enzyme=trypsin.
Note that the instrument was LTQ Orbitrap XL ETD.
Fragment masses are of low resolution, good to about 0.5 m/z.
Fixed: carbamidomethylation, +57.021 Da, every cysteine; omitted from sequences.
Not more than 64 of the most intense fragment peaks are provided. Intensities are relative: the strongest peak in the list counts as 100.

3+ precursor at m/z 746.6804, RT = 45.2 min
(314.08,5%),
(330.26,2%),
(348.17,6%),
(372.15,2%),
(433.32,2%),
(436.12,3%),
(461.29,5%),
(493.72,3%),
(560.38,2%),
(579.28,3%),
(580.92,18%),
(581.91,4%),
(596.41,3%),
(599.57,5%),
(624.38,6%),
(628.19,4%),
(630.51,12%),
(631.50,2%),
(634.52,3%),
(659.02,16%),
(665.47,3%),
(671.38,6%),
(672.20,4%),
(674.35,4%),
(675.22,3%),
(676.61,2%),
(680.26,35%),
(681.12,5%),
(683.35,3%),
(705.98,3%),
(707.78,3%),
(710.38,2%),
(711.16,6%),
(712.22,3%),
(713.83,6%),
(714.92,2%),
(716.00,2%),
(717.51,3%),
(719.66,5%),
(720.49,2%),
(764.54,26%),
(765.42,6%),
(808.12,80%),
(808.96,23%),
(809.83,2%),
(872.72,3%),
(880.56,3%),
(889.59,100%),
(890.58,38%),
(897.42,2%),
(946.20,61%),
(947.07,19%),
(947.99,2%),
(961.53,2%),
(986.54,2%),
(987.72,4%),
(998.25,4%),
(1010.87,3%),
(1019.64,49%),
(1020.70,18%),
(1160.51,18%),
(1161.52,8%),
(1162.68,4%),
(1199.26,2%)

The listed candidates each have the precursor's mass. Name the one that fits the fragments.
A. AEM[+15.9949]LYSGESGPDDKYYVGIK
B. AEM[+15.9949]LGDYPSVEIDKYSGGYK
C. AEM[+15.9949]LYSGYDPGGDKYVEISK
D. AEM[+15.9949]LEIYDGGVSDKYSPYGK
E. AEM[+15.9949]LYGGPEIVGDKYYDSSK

Option A. A count of matched b and y ions gives 18 for A, 6 for B, 11 for C, 5 for D and 13 for E.

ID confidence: 99%
Ions assigned:
mz,ion
889.59,y16^2+
808.12,y15^2+
946.20,y17^2+
1019.64,y18^2+
680.26,y18^3+
764.54,y14^2+
348.17,b3
671.38,y12^2+
624.38,b5
599.57,y10^2+
461.29,b4
579.28,y5
961.53,b17^2+
897.42,b8